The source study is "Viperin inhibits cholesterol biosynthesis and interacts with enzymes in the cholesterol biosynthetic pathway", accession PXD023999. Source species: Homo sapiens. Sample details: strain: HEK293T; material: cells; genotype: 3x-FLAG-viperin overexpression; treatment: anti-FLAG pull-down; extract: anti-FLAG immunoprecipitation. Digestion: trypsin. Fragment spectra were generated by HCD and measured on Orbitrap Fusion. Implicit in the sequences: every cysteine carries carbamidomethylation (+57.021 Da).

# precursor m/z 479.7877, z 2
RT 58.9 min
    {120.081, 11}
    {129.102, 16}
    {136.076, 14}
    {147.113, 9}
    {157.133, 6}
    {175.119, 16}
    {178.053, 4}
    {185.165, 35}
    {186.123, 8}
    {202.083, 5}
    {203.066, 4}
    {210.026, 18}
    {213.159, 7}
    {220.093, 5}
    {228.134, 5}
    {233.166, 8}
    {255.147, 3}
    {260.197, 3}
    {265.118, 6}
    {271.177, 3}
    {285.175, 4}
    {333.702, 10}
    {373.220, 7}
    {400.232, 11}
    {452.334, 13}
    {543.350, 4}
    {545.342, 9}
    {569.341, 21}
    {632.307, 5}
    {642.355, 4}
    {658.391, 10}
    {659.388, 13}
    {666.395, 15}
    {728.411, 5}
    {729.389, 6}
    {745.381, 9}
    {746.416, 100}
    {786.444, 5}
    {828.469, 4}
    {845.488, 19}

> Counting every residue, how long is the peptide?
Residue count: 9.

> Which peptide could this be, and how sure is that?
- IVSNGSLIR (0.99)

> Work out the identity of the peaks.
{"y1": 175.12, "a2": 185.17, "int. SN": 202.08, "b2": 213.16, "y2-NH3": 271.18, "y5": 545.34, "y6-NH3": 642.36, "y6": 659.39, "y7-H2O": 728.41, "y7-NH3": 729.39, "y7": 746.42, "y8-NH3": 828.47, "y8": 845.49}

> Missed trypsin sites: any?
Count: 0.

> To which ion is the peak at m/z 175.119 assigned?
Ion: y1. m/z: 175.119. Corresponds to the last residue (R), charge 1+.

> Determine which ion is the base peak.
At m/z 746.416 the ion is y7, which denotes the last 7 residues (SNGSLIR), charge 1+.

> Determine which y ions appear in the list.
y1, y5, y6, y7 and y8.